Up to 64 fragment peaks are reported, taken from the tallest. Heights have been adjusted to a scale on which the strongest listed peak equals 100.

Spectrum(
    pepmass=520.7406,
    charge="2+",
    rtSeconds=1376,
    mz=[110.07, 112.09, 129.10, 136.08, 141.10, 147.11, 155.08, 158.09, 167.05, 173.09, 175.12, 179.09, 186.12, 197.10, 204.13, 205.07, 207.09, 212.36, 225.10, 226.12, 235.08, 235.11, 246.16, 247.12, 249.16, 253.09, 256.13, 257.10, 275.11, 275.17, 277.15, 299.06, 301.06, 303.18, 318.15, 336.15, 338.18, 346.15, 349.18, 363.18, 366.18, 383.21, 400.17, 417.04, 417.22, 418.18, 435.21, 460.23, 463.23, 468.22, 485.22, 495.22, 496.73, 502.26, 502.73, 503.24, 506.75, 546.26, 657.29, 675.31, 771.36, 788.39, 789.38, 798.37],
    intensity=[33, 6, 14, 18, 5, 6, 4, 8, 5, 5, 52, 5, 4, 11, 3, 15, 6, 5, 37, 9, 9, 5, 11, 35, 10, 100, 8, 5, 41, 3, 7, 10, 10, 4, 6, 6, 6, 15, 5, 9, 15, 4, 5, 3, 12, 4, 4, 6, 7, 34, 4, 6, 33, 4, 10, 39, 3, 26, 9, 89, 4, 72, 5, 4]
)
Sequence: (fo)-SHIEENQR
Posterior probability: 0.70
Could also be: S(fo)HIEENQR, 0.20
From protein: Regulator of microtubule dynamics protein 3 (Rmdn3, Q3UJU9)
Position in protein: 128-135
Organism: Mus musculus
Precursor neutral mass: 1039.467 Da
Ion assignments for the first candidate: 110.07 imm H; 112.09 imm R-NH3; 158.09 y1-NH3; 175.12 y1; 225.10 a2; 235.08 b2-H2O; 253.09 b2; 303.18 y2; 338.18 a3; 366.18 b3; 417.22 y3; 463.23 y7++; 495.22 b4; 546.26 y4; 657.29 y5-H2O; 675.31 y5; 771.36 y6-NH3; 788.39 y6

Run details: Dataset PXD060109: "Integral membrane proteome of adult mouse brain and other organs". Taxonomy: Mus musculus. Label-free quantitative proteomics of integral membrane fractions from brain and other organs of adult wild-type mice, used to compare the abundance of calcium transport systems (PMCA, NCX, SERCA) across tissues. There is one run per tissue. Sample details: genotype: wild type; material: forebrain; extract: integral membrane fraction (carbonate-extracted); time: adult. Protease used: trypsin.